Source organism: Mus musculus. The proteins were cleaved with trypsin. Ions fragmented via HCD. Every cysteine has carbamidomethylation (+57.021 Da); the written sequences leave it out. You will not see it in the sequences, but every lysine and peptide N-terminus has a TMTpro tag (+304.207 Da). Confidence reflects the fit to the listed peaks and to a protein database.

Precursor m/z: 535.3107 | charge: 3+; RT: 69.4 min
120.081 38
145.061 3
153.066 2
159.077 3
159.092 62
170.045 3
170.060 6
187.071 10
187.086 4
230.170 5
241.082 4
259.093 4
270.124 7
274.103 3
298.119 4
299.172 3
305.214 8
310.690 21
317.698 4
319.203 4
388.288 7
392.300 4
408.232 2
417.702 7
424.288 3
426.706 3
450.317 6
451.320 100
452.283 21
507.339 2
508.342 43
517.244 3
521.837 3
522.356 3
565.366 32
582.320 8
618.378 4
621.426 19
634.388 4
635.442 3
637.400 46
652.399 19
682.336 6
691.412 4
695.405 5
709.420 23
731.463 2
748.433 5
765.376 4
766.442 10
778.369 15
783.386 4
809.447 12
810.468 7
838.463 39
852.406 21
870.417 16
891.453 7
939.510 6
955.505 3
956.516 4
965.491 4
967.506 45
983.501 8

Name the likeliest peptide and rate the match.
  DDFTSIIGK (confidence 0.99)

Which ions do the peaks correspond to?
451.320 y_1; 508.342 y_2; 120.081 imm F; 852.406 b_5-H2O; 621.426 y_3; 870.417 b_5; 983.501 b_6; 305.214 intact tag; 682.336 b_3; 965.491 b_6-H2O; 765.376 b_4-H2O; 783.386 b_4; 955.505 a_6

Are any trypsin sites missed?
Zero missed sites.